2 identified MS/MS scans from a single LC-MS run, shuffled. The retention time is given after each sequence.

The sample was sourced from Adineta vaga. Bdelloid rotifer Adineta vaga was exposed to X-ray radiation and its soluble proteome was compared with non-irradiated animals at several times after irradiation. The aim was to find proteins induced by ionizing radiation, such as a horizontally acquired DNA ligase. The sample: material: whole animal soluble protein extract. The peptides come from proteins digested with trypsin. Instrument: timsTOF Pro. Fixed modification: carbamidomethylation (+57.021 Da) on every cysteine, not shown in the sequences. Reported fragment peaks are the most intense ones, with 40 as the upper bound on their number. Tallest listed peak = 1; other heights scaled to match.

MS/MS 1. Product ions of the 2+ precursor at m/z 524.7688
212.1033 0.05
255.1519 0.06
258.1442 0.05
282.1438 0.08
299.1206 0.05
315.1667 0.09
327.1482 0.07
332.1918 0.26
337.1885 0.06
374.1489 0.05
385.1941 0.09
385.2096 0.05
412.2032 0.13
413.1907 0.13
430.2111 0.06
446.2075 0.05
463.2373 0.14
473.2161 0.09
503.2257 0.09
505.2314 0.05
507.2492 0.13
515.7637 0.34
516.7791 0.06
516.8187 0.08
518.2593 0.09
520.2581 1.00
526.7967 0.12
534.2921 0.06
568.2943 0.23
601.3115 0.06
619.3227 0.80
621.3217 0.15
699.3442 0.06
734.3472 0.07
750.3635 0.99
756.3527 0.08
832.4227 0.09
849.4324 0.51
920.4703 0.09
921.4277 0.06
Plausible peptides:
#1 QAVMVGMGQK (99%)
Peaks accounted for:
| m/z | ion |
|---|---|
| 332.1918 | y3+ +GQK |
| 463.2373 | y4+ +M |
| 520.2581 | y5+ +G |
| 619.3227 | y6+ +V |
| 750.3635 | y7+ +M |
| 849.4324 | y8+ +V |
| 920.4703 | y9+ +A |
| 430.2111 | b4+ |
| 258.1442 | y2-NH3+ |
| 315.1667 | y3-NH3+ |
| 446.2075 | y4-NH3+ |
| 503.2257 | y5-NH3+ |
| 282.1438 | b3-NH3+ |
| 412.2032 | b4-H2O+ |
| 568.2943 | b6-H2O+ |
| 756.3527 | b8-H2O+ |
| 515.7637 | precursor-H2O++ |
| 374.1489 | internal GMGQ |
Retention time: 13.1 min

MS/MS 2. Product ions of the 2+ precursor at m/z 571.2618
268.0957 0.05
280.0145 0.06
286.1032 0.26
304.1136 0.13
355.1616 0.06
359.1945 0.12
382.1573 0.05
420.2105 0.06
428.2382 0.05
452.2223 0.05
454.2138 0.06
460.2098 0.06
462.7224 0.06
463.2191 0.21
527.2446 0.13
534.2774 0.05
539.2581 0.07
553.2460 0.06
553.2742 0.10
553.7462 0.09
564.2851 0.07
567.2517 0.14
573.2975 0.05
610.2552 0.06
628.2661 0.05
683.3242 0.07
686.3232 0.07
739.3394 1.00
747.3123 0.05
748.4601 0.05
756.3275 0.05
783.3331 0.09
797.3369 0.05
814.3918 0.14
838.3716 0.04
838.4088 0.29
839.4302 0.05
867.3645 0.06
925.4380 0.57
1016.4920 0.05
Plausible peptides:
#1 SESVGEGHPDK (99%)
Peaks accounted for:
| m/z | ion |
|---|---|
| 359.1945 | y3+ +PDK |
| 553.2742 | y5+ +GH |
| 739.3394 | y7+ +GE |
| 838.4088 | y8+ +V |
| 925.4380 | y9+ +S |
| 463.2191 | y9++ |
| 304.1136 | b3+ +SES |
| 460.2098 | b5+ +VG |
| 783.3331 | b8+ +EGH |
| 454.2138 | y9-H2O++ |
| 286.1032 | b3-H2O+ |
| 628.2661 | b7-H2O+ |
Retention time: 2.2 min